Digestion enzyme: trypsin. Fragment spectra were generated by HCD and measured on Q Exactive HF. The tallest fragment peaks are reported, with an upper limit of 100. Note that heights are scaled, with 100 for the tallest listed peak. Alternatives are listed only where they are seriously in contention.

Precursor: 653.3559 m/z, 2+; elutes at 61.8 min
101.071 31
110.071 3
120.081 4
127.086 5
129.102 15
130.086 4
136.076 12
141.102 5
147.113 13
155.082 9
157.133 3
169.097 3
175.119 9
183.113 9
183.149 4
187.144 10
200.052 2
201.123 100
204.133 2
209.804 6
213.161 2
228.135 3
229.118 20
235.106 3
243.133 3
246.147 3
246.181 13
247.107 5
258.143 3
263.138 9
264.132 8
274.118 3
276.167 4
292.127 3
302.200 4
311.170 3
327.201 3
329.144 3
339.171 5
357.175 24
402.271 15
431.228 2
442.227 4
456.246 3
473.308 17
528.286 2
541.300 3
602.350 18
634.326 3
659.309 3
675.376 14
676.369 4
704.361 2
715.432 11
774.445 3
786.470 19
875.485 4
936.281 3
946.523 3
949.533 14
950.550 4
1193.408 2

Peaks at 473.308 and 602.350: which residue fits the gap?
It works out to 129.042, which fits glutamate (E) (residue mass 129.043).

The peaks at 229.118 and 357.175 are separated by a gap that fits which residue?
For a gap of 128.057, the match is glutamine (Q), with residue mass 128.059.

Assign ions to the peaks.
y1 +K = 147.113 | y2 +V = 246.181 | y4 +GV = 402.271 | y5 +A = 473.308 | y6 +E = 602.350 | y7 +I = 715.432 | y8 +A = 786.470 | y9 +Y = 949.533 | b2 +DI = 229.118 | b3 +Q = 357.175 | b6 +YAI = 704.361 | y1-H2O = 129.102 | y1-NH3 = 130.086 | a2 = 201.123 | a6 = 676.369 | AGV internal = 228.135 | YA internal = 235.106 | IE internal = 243.133 | QY-CO internal = 264.132 | QY internal = 292.127 | AGVV internal = 327.201 | immonium Q = 101.071 | immonium Y = 136.076

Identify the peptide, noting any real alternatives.
DIQYAIEAGVVK
Probability: 0.99

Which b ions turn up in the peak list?
b2, b3 and b6.

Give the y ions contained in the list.
y1, y2, y4, y5, y6, y7, y8 and y9.

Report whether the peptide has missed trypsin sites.
Missed cleavages: none.

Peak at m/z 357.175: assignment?
The signal at m/z 357.175 is annotated b3: the first 3 residues (DIQ), charge 1+.